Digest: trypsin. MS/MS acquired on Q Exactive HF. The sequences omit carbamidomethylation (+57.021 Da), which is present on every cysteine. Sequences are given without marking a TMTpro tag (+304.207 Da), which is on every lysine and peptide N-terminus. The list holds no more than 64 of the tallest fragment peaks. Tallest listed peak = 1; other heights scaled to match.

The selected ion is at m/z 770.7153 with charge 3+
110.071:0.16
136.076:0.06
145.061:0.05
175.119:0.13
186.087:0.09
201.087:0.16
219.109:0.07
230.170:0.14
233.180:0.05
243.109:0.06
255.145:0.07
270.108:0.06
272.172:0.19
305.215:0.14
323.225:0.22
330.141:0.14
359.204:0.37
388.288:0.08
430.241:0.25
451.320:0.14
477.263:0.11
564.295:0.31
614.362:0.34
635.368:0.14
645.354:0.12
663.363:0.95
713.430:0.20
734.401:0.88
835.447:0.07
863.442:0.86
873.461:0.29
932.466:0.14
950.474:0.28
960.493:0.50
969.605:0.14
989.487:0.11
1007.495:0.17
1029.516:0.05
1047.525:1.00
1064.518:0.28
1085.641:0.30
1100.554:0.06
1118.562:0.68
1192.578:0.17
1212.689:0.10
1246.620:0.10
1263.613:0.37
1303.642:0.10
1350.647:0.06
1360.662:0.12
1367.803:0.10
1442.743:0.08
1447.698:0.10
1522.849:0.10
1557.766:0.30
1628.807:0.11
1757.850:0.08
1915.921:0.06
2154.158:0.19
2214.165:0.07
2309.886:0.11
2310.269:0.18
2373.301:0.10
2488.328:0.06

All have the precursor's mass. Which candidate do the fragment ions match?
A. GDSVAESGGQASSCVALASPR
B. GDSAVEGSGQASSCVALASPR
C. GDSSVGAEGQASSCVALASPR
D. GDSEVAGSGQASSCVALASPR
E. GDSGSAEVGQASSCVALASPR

A: GDSVAESGGQASSCVALASPR.

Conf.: 99%
Annotation: 145.061 = internal-SG, 175.119 = y1+, 186.087 = internal-GQ, 201.087 = internal-AE, 243.109 = internal-GGQ, 255.145 = y2-NH3+, 272.172 = y2+, 305.215 = tag ion, 330.141 = internal-SGGQ, 359.204 = y3+, 430.241 = y4+, 477.263 = b2+, 564.295 = b3+, 614.362 = y6+, 635.368 = a4+, 645.354 = b4-H2O+, 663.363 = b4+, 713.430 = y7+, 734.401 = b5+, 835.447 = a6+, 863.442 = b6+, 873.461 = y8+, 932.466 = b7-H2O+, 950.474 = b7+, 960.493 = y9+, 989.487 = b8-H2O+, 1007.495 = b8+, 1029.516 = y10-H2O+, 1047.525 = y10+, 1064.518 = b9+, 1100.554 = y11-H2O+, 1118.562 = y11+, 1192.578 = b10+, 1246.620 = y12+, 1263.613 = b11+, 1303.642 = y13+, 1350.647 = b12+, 1360.662 = y14+, 1447.698 = y15+